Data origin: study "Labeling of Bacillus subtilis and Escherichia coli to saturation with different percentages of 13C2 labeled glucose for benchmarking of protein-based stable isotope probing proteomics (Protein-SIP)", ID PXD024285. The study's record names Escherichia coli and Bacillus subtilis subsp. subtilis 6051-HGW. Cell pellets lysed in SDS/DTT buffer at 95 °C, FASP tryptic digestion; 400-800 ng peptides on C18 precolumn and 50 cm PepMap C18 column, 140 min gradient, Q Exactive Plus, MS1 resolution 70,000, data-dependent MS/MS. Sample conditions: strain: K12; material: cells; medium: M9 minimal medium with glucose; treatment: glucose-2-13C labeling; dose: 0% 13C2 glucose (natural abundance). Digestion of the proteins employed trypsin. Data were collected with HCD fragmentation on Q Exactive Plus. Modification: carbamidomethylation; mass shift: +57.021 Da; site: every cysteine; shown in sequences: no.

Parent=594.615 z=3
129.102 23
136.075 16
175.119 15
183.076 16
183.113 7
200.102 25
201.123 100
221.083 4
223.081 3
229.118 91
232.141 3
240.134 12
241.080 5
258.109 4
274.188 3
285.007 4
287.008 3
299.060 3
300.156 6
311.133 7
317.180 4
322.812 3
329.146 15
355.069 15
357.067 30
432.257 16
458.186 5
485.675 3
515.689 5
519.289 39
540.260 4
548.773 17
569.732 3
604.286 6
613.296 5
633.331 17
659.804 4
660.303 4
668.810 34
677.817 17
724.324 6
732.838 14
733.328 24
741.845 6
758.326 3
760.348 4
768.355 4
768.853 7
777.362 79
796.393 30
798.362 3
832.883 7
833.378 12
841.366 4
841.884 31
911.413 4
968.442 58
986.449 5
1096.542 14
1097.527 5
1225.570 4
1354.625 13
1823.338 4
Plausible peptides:
  VEAQEEKGDYNSGTVR (confidence 0.99)
Explained intensity: 80%
Backbone bonds with an ion: 14 of 15
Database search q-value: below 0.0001
Protein: Amino-acid acetyltransferase (argA, P0A6C7)
Neutral mass: 1780.823 Da
Labelled peaks: y1 at 175.119; y2 at 274.188; y4 at 432.257; y5 at 519.289; y6 at 633.331; y7 at 796.393; y8 at 911.413; y9 at 968.442; y10 at 1096.542; y10 2+ at 548.773; y11 at 1225.570; y11 2+ at 613.296; y12 at 1354.625; y12 2+ at 677.817; y13 2+ at 741.845; y14 2+ at 777.362; y15 2+ at 841.884; b2 at 229.118; b3 at 300.156; b9 at 986.449; y10-NH3 2+ at 540.260; y11-H2O 2+ at 604.286; y12-H2O 2+ at 668.810; y13-H2O 2+ at 732.838; y13-NH3 2+ at 733.328; y14-H2O 2+ at 768.355; y14-NH3 2+ at 768.853; y15-H2O 2+ at 832.883; y15-NH3 2+ at 833.378; a2 at 201.123; internal AQ at 200.102; internal QE at 258.109; internal EAQ-H2O at 311.133; internal EAQ at 329.146; internal EAQE at 458.186; imm Y at 136.075